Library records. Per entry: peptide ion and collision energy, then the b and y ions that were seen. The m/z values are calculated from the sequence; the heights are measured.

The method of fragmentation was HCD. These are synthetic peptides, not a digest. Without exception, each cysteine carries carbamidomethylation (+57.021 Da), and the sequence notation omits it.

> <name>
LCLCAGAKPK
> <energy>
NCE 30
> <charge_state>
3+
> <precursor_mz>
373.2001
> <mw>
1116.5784
#m/e, Height (%), label
147.113, 14.0, y1+
222.152, 2.0, y4++
244.166, 95.0, y2+
250.663, 6.0, y5++
274.122, 97.0, b2+
286.182, 4.0, y6++
366.197, 34.0, y7++
372.261, 21.0, y3+
387.206, 18.0, b3+
422.739, 15.0, y8++
443.298, 12.0, y4+
500.319, 78.0, y5+
502.754, 27.0, y9++
547.237, 8.0, b4+
571.356, 94.0, y6+
731.387, 100.0, y7+
844.471, 9.0, y8+

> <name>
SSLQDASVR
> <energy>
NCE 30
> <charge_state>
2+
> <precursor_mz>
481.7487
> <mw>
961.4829
#m/e, Height (%), label
175.071, 17.0, b2+
175.119, 16.0, y1+
274.187, 4.0, y2+
288.155, 1.0, b3+
338.175, 6.0, y6++
361.219, 13.0, y3+
394.717, 7.0, y7++
416.214, 1.0, b4+
432.257, 35.0, y4+
547.283, 89.0, y5+
675.342, 100.0, y6+
788.426, 32.0, y7+
875.458, 3.0, y8+

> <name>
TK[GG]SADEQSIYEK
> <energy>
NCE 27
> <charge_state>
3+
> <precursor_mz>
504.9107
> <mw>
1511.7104
#m/e, Height (%), label
147.113, 19.0, y1+
276.155, 19.0, y2+
309.148, 10.0, b5++
344.193, 16.0, b2+
373.669, 21.0, b6++
431.225, 8.0, b3+
437.699, 8.0, b7++
439.219, 64.0, y3+
502.262, 9.0, b4+
552.303, 32.0, y4+
617.289, 53.0, b5+
639.335, 100.0, y5+
746.332, 25.0, b6+
767.393, 15.0, y6+
874.390, 8.0, b7+
896.436, 6.0, y7+
961.422, 7.0, b8+